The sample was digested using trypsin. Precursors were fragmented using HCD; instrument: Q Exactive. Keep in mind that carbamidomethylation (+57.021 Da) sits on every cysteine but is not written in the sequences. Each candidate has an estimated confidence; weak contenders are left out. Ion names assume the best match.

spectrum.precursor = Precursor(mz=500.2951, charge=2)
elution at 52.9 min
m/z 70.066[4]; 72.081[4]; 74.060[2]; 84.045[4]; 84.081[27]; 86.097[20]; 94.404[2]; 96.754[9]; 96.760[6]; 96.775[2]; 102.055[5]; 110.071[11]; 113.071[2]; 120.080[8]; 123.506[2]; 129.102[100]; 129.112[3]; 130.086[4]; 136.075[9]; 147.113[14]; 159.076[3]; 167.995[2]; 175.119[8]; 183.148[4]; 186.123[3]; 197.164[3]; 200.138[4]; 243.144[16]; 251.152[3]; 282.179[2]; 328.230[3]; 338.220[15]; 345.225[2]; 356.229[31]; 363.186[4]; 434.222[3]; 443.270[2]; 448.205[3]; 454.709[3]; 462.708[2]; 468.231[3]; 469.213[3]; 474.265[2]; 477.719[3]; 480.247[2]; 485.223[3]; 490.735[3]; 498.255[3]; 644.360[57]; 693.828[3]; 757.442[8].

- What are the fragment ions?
  - y1-H2O, 129.102
- y6, 644.360
- b4, 356.229
- immonium K-NH3, 84.081
- immonium L/I, 86.097
- b3, 243.144
- b4-H2O, 338.220
- y1, 147.113
- y7, 757.442
- immonium E, 102.055
- immonium P, 70.066
- y3, 363.186
- y1-NH3, 130.086
- immonium E-H2O, 84.045
- int. GK, 186.123
- y4, 434.222
- a4, 328.230
- int. AS, 159.076
- int. PLASE, 498.255
- y8^2, 443.270
- int. PLA, 282.179

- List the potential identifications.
  GGKLPLASEK
Certainty: high
Alternative assignments: none in contention

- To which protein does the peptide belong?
  Hcy-binding domain-containing protein (TRIADDRAFT_63717, B3RR63, Trichoplax adhaerens), residues 309 to 318.